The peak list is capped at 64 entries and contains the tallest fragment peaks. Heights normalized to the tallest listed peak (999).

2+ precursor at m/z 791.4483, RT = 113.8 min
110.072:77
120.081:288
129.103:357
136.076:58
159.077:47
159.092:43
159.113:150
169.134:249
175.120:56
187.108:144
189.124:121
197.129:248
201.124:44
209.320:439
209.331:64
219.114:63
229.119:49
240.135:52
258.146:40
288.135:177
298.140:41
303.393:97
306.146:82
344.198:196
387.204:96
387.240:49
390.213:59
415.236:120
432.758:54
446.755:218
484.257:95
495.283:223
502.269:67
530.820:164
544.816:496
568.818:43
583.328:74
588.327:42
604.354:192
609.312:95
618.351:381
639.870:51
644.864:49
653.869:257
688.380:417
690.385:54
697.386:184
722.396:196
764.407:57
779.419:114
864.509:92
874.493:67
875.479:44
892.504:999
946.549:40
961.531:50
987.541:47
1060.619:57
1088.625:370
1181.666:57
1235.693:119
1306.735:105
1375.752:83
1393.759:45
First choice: KGGTQHLGLPVFASVA
Confidence: 99%
Alternatives: nothing close
PTMs: none
Calculated monoisotopic mass: 1580.8675 Da
Error: +9.2 ppm
Intensity explained: 73%
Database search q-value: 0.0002
Taxon: Drosophila melanogaster
Specificity: one end was not made by the enzyme
Residues the ladder does not order: K1-T4, Q5-H6, V15-A16
Fragment matches:
110.072:77 (immonium H)
120.081:288 (immonium F)
129.103:357 (n/a)
136.076:58 (n/a)
159.077:47 (internal GT)
159.092:43 (n/a)
159.113:150 (internal SV-CO)
169.134:249 (internal PV-CO)
175.120:56 (n/a)
187.108:144 (internal SV)
189.124:121 (y2)
197.129:248 (internal PV)
201.124:44 (n/a)
209.320:439 (n/a)
209.331:64 (n/a)
219.114:63 (internal FA)
229.119:49 (n/a)
240.135:52 (n/a)
258.146:40 (y3-H2O)
288.135:177 (internal FAS-H2O)
298.140:41 (n/a)
303.393:97 (n/a)
306.146:82 (internal FAS)
344.198:196 (b4)
387.204:96 (n/a)
387.240:49 (n/a)
390.213:59 (b8²⁺)
415.236:120 (internal PVFA)
432.758:54 (n/a)
446.755:218 (b9²⁺)
484.257:95 (n/a)
495.283:223 (b10²⁺)
502.269:67 (internal PVFAS)
530.820:164 (n/a)
544.816:496 (b11²⁺)
568.818:43 (n/a)
583.328:74 (n/a)
588.327:42 (n/a)
604.354:192 (n/a)
609.312:95 (b6)
618.351:381 (b12²⁺)
639.870:51 (n/a)
644.864:49 (b13-H2O²⁺)
653.869:257 (b13²⁺)
688.380:417 (b14-H2O²⁺)
690.385:54 (y7)
697.386:184 (b14²⁺)
722.396:196 (b7)
764.407:57 (n/a)
779.419:114 (b8)
864.509:92 (a9)
874.493:67 (b9-H2O)
875.479:44 (b9-NH3)
892.504:999 (b9)
946.549:40 (n/a)
961.531:50 (n/a)
987.541:47 (n/a)
1060.619:57 (n/a)
1088.625:370 (b11)
1181.666:57 (n/a)
1235.693:119 (b12)
1306.735:105 (b13)
1375.752:83 (b14-H2O)
1393.759:45 (b14)

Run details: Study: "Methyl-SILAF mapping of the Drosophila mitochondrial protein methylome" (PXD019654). Organism(s): Drosophila melanogaster. The peptides come from proteins digested with trypsin. Fragmentation type: HCD.